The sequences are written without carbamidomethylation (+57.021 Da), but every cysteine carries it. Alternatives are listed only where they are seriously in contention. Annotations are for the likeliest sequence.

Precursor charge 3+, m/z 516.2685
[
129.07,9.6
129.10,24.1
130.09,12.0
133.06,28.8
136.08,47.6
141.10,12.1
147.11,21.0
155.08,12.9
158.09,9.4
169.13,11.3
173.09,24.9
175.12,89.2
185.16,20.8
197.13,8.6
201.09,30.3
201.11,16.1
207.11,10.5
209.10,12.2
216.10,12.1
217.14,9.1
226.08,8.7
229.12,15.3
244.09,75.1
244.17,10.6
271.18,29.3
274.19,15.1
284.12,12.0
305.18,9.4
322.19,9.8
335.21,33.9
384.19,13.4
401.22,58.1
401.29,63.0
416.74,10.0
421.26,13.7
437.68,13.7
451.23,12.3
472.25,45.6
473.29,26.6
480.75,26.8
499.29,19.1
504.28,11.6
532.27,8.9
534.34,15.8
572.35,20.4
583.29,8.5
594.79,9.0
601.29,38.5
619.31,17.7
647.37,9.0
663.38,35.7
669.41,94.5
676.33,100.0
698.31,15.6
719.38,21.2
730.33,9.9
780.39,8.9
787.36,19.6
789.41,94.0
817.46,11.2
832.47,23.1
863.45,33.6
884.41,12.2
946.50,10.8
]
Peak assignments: 158.09 (y1-NH3) | 175.12 (y1) | 185.16 (a2) | 201.11 (y3^2) | 284.12 (internal-EPG) | 322.19 (internal-AHL) | 384.19 (y3-NH3) | 401.22 (y3) | 421.26 (b4) | 451.23 (internal-AHLE) | 472.25 (y4) | 534.34 (b5) | 583.29 (y5-H2O) | 601.29 (y5) | 663.38 (b6) | 730.33 (y6) | 787.36 (y7) | 817.46 (b8) | 884.41 (y8) | 946.50 (b9)
Best candidate: LVAHLEPGEEAPER
Certainty: firm
Could also be: -
Modifications: none
Molecular formula: C67H107N19O23
Calculated monoisotopic mass: 1545.7787 Da
Matched intensity: 29%
Backbone bonds with an ion: 9 of 13
Precursor neutral mass: 1545.784 Da
Cleavage: one end was not made by the enzyme
Order taken from the database: L1-H4, P12-E13

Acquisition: The analysed material came from Moorella thermoacetica ATCC 39073. Recorded for this sample: strain: ATCC 39073. Digestion of the proteins employed trypsin. Instrument: Orbitrap Fusion Lumos; fragmentation: HCD.